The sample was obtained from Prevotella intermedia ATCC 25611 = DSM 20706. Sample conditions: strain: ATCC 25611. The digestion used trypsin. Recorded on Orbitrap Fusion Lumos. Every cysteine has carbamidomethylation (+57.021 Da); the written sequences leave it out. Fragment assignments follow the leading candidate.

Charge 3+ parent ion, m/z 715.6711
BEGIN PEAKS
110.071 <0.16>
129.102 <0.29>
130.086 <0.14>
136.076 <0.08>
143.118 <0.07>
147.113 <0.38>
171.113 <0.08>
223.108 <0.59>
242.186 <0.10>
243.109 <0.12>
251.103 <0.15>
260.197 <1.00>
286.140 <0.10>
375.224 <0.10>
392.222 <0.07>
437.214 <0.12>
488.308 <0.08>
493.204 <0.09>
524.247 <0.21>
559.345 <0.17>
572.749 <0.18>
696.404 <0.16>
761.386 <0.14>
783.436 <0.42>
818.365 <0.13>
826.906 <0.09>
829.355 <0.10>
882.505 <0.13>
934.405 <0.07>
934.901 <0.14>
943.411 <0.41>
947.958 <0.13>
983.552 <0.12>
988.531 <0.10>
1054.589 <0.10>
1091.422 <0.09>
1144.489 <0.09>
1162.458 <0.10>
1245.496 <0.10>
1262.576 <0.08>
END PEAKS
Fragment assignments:
y1 +K 147.113
y2 +I 260.197
y3 +D 375.224
y4 +L 488.308
y5 +A 559.345
y6 +H 696.404
y7 +S 783.436
y7²⁺ 392.222
y8 +V 882.505
y9 +T 983.552
y10 +A 1054.589
y14²⁺ 761.386
y15²⁺ +M 826.906
y17²⁺ +NQ 947.958
b2 +SY 251.103
b4 +NQ 493.204
b9 1091.422
b10 +A 1162.458
b15²⁺ 829.355
b17²⁺ +LD 943.411
y1-H2O 129.102
y1-NH3 130.086
y2-H2O 242.186
b11-H2O 1245.496
b17-H2O²⁺ 934.405
b17-NH3²⁺ 934.901
a2 223.108
int NQ 243.109
int HALD 437.214
Imm-H 110.071
Imm-Y 136.076
Peptide call: SYNQMHNSEATVSHALDIK (99%)
Molecular formula: C90H141N27O32S
Monoisotopic mass: 2143.9957 Da
Precursor mass error: -2.0 ppm
Share of listed intensity explained: 85%
Backbone bonds with an ion: 13 of 18
Measured neutral mass: 2143.991 Da
Order not fixed by the main ion series: S1-Y2, N3-Q4, H6-E9